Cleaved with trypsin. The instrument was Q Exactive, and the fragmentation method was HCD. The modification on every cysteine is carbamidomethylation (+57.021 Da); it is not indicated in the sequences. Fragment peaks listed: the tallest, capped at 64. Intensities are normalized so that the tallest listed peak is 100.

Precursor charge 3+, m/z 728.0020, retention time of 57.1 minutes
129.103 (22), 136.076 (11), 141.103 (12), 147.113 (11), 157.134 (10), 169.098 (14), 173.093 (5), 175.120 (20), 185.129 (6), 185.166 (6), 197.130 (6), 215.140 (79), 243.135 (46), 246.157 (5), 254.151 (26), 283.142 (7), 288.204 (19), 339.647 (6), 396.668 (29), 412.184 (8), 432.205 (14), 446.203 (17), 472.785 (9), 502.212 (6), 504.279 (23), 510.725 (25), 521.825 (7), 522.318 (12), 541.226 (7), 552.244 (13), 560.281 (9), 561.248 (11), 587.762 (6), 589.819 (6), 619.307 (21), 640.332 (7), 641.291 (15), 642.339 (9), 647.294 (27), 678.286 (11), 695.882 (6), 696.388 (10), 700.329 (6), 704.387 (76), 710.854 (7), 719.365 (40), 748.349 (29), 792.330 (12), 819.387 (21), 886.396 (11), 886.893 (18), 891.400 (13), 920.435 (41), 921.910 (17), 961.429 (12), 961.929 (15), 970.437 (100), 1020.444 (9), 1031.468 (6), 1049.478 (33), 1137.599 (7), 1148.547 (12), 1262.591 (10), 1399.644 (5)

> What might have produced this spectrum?
1) LEPANEEHNVETAEDSEIR [99%]

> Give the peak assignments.
970.437  y17++
215.140  a2+
243.135  b2+
920.435  y8+
1049.478  y9+
748.349  y6+
647.294  y17+++
504.279  y4+
619.307  y5+
819.387  y7+
175.120  y1+
288.204  y2+
886.893  y15++ isotope
921.910  y16++
961.929  y17-NH3++
169.098  int PA
141.103  int PA-CO
1148.547  y10+
961.429  y17-H2O++
886.396  y15++
678.286  int PANEEH
1262.591  y11+
412.184  int EPAN
541.226  int PANEE
283.142  int PAN
1031.468  y9-H2O+
700.329  y12++
1399.644  y12+
173.093  int TA